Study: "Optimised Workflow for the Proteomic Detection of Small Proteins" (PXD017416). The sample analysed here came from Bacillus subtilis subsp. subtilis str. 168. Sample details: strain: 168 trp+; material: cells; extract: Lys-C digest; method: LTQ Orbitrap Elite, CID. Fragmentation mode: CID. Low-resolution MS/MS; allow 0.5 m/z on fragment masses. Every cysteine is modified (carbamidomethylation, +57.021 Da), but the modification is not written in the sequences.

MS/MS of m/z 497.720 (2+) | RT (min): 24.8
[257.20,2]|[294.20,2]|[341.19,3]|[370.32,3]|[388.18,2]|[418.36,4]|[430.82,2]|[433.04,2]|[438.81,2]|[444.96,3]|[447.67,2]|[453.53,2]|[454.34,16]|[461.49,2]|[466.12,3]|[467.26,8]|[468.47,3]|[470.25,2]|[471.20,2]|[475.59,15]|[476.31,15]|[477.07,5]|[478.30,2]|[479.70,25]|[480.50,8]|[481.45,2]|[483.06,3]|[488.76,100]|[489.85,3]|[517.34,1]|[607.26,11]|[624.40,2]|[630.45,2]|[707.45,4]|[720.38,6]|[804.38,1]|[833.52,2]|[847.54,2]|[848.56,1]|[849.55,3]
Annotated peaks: 488.76 (precursor-H2O²⁺) | 607.26 (y(5)) | 720.38 (y(6)) | 370.32 (b(4)-H2O) | 388.18 (b(4))
ID: (carb)-GSSLEDSEK
P(correct): 85%
Alternatives: none
Share of listed intensity explained: 44%
Measured neutral mass: 993.425 Da